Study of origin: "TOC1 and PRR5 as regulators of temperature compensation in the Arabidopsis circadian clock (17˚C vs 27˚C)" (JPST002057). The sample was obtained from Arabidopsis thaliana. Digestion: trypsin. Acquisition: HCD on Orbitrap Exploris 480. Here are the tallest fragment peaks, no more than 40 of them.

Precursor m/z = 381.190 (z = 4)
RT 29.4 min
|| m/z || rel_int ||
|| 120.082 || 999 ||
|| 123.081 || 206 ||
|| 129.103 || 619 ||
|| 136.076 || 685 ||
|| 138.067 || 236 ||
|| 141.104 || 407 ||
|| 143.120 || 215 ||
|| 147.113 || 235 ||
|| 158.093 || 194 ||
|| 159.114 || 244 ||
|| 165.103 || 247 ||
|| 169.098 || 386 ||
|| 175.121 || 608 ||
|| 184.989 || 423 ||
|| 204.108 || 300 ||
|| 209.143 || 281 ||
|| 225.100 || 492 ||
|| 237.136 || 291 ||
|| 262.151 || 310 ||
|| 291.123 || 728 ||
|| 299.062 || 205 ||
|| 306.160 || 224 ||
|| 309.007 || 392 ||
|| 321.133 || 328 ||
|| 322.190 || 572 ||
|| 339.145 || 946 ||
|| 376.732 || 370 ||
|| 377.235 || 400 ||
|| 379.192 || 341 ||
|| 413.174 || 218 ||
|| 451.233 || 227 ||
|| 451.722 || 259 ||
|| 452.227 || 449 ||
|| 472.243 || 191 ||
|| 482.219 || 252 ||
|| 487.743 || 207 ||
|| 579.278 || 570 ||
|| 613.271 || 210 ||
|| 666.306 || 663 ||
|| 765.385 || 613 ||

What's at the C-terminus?
Arginine, symbol R.

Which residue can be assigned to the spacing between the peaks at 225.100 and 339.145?
A gap of 114.045 fits asparagine (N), residue mass 114.043.

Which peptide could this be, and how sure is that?
- HSNIPAHVSPC(cam)FR, 0.99

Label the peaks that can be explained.
175.121 (y1), 322.190 (y2), 482.219 (y3), 579.278 (y4), 666.306 (y5), 765.385 (y6), 451.722 (y7²⁺), 225.100 (b2), 339.145 (b3), 452.227 (b4), 379.192 (b7²⁺), 472.243 (b9²⁺), 158.093 (y1-NH3), 321.133 (b3-H2O), 141.104 (internal-PA-CO), 169.098 (internal-PA), 209.143 (internal-HV-CO), 237.136 (internal-HV), 306.160 (internal-PAH), 120.082 (imm. F)

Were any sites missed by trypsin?
Zero missed sites.

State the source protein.
Small ribosomal subunit protein uS17z (RPS11A, P16181), residues 105 to 117 (shared; other genes: 5).